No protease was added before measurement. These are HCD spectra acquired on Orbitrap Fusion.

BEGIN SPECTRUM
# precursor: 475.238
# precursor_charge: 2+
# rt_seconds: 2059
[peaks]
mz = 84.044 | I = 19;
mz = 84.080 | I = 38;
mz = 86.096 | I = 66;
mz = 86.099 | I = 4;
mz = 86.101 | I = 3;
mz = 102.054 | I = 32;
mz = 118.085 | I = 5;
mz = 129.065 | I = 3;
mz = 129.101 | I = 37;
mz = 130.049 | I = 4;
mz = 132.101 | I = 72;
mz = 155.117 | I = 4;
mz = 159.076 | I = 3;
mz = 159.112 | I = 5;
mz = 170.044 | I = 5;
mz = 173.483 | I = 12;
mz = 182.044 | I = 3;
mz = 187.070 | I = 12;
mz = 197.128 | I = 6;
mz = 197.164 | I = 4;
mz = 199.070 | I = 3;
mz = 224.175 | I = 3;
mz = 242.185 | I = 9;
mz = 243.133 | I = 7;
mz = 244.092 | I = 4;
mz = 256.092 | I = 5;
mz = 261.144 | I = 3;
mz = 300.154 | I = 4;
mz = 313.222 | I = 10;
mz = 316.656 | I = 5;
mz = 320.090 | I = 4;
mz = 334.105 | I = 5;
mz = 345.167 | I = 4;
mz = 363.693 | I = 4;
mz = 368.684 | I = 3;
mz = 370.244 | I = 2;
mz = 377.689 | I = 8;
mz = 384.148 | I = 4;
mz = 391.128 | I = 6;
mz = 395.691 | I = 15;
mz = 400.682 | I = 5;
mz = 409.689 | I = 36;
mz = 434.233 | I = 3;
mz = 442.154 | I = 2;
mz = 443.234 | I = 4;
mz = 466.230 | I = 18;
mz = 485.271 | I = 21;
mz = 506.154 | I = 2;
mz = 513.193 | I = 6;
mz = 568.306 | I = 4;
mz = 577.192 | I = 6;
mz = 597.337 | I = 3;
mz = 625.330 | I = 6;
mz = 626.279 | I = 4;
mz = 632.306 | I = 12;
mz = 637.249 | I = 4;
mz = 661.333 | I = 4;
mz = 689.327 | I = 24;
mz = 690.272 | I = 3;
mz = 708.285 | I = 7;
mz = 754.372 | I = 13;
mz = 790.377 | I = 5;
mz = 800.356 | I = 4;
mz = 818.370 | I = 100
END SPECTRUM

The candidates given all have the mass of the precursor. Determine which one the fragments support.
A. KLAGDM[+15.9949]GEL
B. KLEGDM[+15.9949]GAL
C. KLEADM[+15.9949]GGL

KLAGDM[+15.9949]GEL, listed as A. Matched b and y ion counts: 14 for A, 5 for B and 5 for C.

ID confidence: almost certain
Ion assignments:
84.04	Imm-E-H2O
84.08	Imm-K-NH3
86.10	Imm-L/I
102.05	Imm-E
129.07	internal-AG
132.10	y1
159.08	internal-GE-CO
187.07	internal-GE
224.18	b2-H2O
242.19	b2
243.13	y2-H2O
244.09	internal-AGD
261.14	y2
300.15	y3-H2O
313.22	b3
316.66	b6(2+)
320.09	internal-GDM[+15.9949]
334.11	internal-M[+15.9949]GE
345.17	b7(2+)
370.24	b4
391.13	internal-AGDM[+15.9949]
400.68	b8-H2O(2+)
409.69	b8(2+)
443.23	precursor-CH4SO(2+)
466.23	precursor-H2O(2+)
485.27	b5
568.31	b6-CH4SO
625.33	b7-CH4SO
632.31	b6
637.25	y6
661.33	a7
689.33	b7
690.27	y7-H2O
708.29	y7
754.37	b8-CH4SO
790.38	a8
800.36	b8-H2O
818.37	b8